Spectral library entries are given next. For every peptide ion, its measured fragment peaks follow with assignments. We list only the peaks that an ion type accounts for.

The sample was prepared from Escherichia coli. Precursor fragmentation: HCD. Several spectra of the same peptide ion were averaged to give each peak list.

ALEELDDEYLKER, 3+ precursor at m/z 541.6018
157.1334 100 "a2"
1067.4990 36 "y8"
185.1283 34 "b2"
534.2531 28 "y8^2"
175.1188 27 "y1"
590.7953 26 "y9^2"
708.4037 25 "y5"
259.0920 22 "int EE"
432.2564 22 "y3"
952.4728 22 "y7"
710.8321 22 "y11-18^2"
545.3409 21 "y4"
136.0756 19 "imm(Y)"
646.3107 18 "y10-18^2"
837.4442 17 "y6"
1180.5822 17 "y9"
231.0970 17 "int EE-28"
476.7403 17 "y7^2"
719.8373 14 "y11^2"
655.3166 14 "y10^2"
304.1615 13 "y2"
241.0814 12 "int EE-18"
419.2273 6 "y6^2"
229.1176 6 "int LD"
201.1229 6 "int LD-28"
410.2203 6 "y6-18^2"
344.1448 6 "int LDD"
360.1033 6 "int DDE"
245.0765 5 "int DE"
819.4312 4 "y6-18"
354.7054 4 "y5^2"
1049.4900 4 "y8-18"
Chance of being right: 99%

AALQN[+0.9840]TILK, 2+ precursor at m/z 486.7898
147.1129 100 "y1"
129.1024 89 "y1-18"
260.1969 74 "y2"
130.0864 54 "y1-17"
115.0867 51 "a2"
589.3561 47 "y5"
700.3876 45 "y6-17"
143.0816 41 "b2"
474.3296 24 "y4"
101.0709 22 "imm(Q)"
312.1547 20 "int N[+0.9840]TI-18"
717.4148 18 "y6"
699.4038 18 "y6-18"
330.1668 16 "int N[+0.9840]TI"
830.4993 15 "y7"
373.2813 13 "y3"
Chance of being right: 99%

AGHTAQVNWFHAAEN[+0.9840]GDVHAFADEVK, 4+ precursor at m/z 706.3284
246.1813 100 "y2"
266.1249 96 "b3"
708.3570 85 "y6"
458.7302 80 "y8^2"
508.2652 77 "y9^2"
904.3900 59 "b17^2"
367.1721 50 "b4"
855.8895 44 "y16^2"
916.4541 43 "y8"
1112.5269 41 "b10"
237.1353 39 "int VH"
965.4577 38 "b9"
856.3798 37 "y16^2+i"
787.3528 37 "y15^2"
209.1039 36 "int HA"
651.8042 34 "y12^2"
751.8431 33 "y14^2"
561.2863 33 "y5"
665.3383 31 "b7"
566.2669 30 "b6"
625.2972 28 "b11^2"
248.1142 28 "b3-18"
895.3813 27 "b17-18^2"
438.2096 27 "b5"
702.0773 27 "precursor-17^4"
761.3640 26 "b8-18"
357.2134 25 "y3-18"
239.1139 25 "int HT"
953.9277 25 "b18^2"
702.3259 25 "precursor-17^4+i"
594.2896 25 "y11^2"
375.2241 24 "y3"
420.1977 23 "b5-18"
1302.5966 22 "y12"
819.3818 22 "y22^3"
660.8141 20 "b12^2"
Chance of being right: 99%